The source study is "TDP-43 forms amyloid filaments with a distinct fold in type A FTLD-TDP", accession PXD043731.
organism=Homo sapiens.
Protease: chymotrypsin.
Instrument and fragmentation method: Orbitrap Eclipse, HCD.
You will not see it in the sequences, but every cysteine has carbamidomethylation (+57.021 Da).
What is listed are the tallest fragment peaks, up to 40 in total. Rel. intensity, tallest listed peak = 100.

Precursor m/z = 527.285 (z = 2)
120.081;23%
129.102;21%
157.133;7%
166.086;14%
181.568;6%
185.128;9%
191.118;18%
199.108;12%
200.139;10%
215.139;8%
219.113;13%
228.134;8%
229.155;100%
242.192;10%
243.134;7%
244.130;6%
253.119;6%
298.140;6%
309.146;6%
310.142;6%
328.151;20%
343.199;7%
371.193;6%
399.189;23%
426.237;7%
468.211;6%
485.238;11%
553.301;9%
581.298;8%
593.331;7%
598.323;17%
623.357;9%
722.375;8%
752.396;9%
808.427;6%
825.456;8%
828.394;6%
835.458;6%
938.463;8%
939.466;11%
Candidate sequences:
- AFLEIDKAF | very high, 99%
Chemical formula: C51H76N10O14
Calculated monoisotopic mass: 1052.5542 Da
Measured neutral mass: 1052.555 Da
Residues the ladder does not order: A1-F2, I5-A8
Annotation: imm(F) = 120.081, y1 = 166.086, a2 = 191.118, b2 = 219.113, y5 = 593.331, y6 = 722.375, y7 = 835.458